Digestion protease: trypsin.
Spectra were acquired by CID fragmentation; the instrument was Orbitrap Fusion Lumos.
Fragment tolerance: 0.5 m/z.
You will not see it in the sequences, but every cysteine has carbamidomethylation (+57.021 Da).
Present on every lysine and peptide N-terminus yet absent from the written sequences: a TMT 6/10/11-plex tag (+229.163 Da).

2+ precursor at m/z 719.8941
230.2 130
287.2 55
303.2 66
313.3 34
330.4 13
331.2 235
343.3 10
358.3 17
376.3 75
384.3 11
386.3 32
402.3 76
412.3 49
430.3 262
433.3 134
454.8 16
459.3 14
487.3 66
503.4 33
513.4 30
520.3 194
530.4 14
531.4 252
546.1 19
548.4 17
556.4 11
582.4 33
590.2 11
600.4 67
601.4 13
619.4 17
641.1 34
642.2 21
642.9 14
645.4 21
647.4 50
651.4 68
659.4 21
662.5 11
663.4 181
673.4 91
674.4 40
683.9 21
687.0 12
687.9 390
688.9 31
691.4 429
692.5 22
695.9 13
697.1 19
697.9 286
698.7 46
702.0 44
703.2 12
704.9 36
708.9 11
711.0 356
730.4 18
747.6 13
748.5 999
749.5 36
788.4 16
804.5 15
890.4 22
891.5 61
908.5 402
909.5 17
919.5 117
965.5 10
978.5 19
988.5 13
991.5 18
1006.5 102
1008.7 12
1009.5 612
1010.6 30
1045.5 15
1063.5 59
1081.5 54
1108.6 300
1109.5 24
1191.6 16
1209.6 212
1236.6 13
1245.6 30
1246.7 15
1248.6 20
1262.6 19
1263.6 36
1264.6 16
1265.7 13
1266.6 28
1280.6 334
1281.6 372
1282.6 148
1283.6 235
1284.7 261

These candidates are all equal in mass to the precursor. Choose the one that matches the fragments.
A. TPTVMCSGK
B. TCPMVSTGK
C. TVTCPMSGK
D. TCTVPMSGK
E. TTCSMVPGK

TVTCPMSGK, labeled C. Tally of matched b and y ions: 8 for A, 6 for B, 17 for C, 12 for D and 8 for E.

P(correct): 99%
Annotated peaks:
y5 748.5
y7 1009.5
b4 691.4
y6 908.5
precursor-H2O++ 711.0
y8 1108.6
b2 430.3
b3 531.4
b1 331.2
y3 520.3
a4 663.4
y2 433.3
b6 919.5
b7 1006.5
b4-H2O 673.4
a2 402.3
y1 376.3
y4 651.4
a1 303.2
b8 1063.5
b2-H2O 412.3
b4-H2O iso1 674.4
y5 iso1 749.5
b3-H2O 513.4
y7 iso1 1010.6
y8 iso1 1109.5
b4 iso1 692.5
y6-H2O 890.4
y6 iso1 909.5